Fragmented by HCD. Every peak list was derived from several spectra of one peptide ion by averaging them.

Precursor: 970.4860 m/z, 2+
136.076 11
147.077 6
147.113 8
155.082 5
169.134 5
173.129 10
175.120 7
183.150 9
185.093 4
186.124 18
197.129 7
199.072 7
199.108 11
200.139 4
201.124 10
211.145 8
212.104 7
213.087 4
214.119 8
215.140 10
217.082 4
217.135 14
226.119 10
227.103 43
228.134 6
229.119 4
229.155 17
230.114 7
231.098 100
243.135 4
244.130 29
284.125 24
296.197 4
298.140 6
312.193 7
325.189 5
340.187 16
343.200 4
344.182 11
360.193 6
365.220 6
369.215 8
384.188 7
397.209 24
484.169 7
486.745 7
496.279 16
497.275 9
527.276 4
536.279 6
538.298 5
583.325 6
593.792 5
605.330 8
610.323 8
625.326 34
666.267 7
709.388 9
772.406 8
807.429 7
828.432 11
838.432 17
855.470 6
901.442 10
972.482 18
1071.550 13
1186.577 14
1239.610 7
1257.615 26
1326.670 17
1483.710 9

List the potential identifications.
SPAGAIQFEAVDAPEIIPD
Match probability: 0.98

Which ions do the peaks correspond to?
b2 = 185.093 | y2-H2O = 213.087 | internal-PAG = 226.119 | a3 = 228.134 | y2 = 231.098 | internal-DAP = 284.125 | internal-APE = 298.140 | internal-PEI = 340.187 | y3 = 344.182 | b5 = 384.188 | b6 = 497.275 | internal-PAGAIQ = 538.298 | b7 = 625.326 | b8 = 772.406 | b9 = 901.442 | b10 = 972.482 | b11 = 1071.550 | b12 = 1186.577 | b13-H2O = 1239.610 | b13 = 1257.615 | b15 = 1483.710

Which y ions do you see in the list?
y2 and y3.

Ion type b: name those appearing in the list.
b2, b5, b6, b7, b8, b9, b10, b11, b12, b13 and b15.

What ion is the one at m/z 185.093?
You are looking at b2 at m/z 185.093, which corresponds to the first 2 residues (SP), charge 1+.

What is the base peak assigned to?
What appears at m/z 231.098 is y2, namely the last 2 residues (PD), charge 1+.